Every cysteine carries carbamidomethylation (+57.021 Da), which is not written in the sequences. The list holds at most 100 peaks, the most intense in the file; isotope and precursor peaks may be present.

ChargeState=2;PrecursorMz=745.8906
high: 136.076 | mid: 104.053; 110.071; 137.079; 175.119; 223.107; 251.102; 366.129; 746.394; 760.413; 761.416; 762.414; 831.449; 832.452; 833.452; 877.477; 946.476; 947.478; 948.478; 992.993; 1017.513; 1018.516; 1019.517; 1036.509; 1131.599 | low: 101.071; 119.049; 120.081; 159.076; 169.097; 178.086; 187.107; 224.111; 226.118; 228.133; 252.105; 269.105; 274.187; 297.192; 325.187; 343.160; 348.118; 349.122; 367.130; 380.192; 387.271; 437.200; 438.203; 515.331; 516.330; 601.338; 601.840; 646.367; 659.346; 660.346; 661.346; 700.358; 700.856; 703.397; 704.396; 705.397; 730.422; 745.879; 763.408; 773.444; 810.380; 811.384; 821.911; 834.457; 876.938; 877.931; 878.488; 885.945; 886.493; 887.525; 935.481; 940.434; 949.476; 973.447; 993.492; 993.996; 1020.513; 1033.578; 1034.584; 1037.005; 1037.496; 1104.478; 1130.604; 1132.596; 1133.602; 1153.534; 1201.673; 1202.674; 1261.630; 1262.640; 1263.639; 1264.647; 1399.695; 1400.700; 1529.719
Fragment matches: 101.07: Q immonium | 104.05: M immonium | 120.08: F immonium | 159.08: b2 | 175.12: y1 | 601.34: y12++ | 601.84: y12++ M+1 | 730.42: y7 | 877.48: y8 | 878.49: y8 M+1 | 1033.58: y10 | 1034.58: y10 M+1 | 1201.67: y12 | 1202.67: y12 M+1
Interpretation: TGMPAGVFSLIQGGR - 90%
Modifications: none; Error: -3.0 ppm; Cleavages seen: 6 of 14; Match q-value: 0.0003
Probable second peptide in the scan: YSDVQLEHMLADAGGMQLVR/3 at m/z 745.03, with 251.10: b2 | 274.19: y2 | 366.13: b3 | 387.27: y3 | 515.33: y4 | 646.37: y5 | 760.41: y7 | 831.45: y8 | 946.48: y9 | 1017.51: y10 | 1130.60: y11 | 1261.63: y12

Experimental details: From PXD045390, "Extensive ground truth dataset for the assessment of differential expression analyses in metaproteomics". Proteolysis: trypsin. Data were collected with HCD fragmentation on Orbitrap Exploris 480.